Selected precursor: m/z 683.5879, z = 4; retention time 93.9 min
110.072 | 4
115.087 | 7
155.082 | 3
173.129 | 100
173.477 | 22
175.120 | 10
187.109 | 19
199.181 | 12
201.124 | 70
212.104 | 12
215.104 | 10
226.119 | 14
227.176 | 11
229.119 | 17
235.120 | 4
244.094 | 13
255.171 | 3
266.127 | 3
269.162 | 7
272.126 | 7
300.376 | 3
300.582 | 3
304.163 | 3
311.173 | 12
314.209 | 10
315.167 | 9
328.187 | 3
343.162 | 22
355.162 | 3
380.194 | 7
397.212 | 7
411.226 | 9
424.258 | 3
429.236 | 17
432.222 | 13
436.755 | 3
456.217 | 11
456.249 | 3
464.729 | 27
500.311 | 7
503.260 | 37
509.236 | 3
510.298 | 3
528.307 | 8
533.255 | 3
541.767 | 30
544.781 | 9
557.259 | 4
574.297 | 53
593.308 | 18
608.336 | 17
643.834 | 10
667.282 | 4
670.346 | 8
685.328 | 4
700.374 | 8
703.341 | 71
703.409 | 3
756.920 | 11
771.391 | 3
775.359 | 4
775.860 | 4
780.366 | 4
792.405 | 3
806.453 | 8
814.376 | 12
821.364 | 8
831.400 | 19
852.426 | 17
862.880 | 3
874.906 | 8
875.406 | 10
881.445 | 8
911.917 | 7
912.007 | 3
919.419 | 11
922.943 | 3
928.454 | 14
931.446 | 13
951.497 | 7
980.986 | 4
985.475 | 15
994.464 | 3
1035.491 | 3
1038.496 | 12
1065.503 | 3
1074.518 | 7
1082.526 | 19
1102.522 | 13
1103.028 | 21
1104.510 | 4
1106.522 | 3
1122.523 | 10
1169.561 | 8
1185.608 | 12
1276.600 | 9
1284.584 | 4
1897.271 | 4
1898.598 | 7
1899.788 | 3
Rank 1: SLLDVGADVIAQHQDSPGPQEAAQER
Certainty: near certain, 99%
PTMs: none | Molecular formula: C114H183N35O43 | Precursor mass error: +0.6 ppm | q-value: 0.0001 | Source protein: Membrane protein, Bmp family (DVU_1067, Q72D62) | Species: Nitratidesulfovibrio vulgaris | Precursor neutral mass: 2730.322 Da | Order taken from the database: S1-L2, G6-A7, A11-Q12, H13-Q14
Ions assigned:
110.07,imm. H
155.08,PG internal
173.13,a2
175.12,y1
187.11,DV-CO internal
199.18,LL-CO internal
201.12,b2
215.10,DV internal
226.12,PQ internal
227.18,LL internal
229.12,LD internal
244.09,QD internal
266.13,QH internal
272.13,DVG internal
304.16,y2
314.21,b3
328.19,LDV internal
343.16,DVGA internal
355.16,PQE internal
380.19,PGPQ internal
411.23,b4-H2O
429.24,b4
432.22,y3
456.22,y8-NH3^2
464.73,y8^2
500.31,a5
503.26,y4
509.24,PGPQE internal
510.30,b5-H2O
528.31,b5
533.26,y10-NH3^2
541.77,y10^2
574.30,y5
685.33,y6-H2O
703.34,y6
771.39,b8
775.36,y14^2
775.86,y14^2+i
814.38,y7-NH3
831.40,y7
874.91,y16^2
875.41,y16^2+i
922.94,y17-NH3^2
928.45,y8
931.45,y17^2
980.99,y18^2
985.48,y9
1038.50,y19^2
1065.50,y10-NH3
1082.53,y10
1102.52,y21^2
1103.03,y21^2+i
1169.56,y11
1284.58,y12

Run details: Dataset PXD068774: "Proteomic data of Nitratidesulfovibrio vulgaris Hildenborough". Derived from Nitratidesulfovibrio vulgaris str. Hildenborough. Sample details: strain: Hildenborough DSM 644; material: whole cell pellet; treatment: no sulfamethoxazole; dose: 0 µM; medium: hydrogen, acetate, sulfate; time: day 31, late stationary phase; extract: tryptic digest of crude extract. Digest: trypsin. Mass spectrometer Orbitrap Fusion, fragmentation HCD.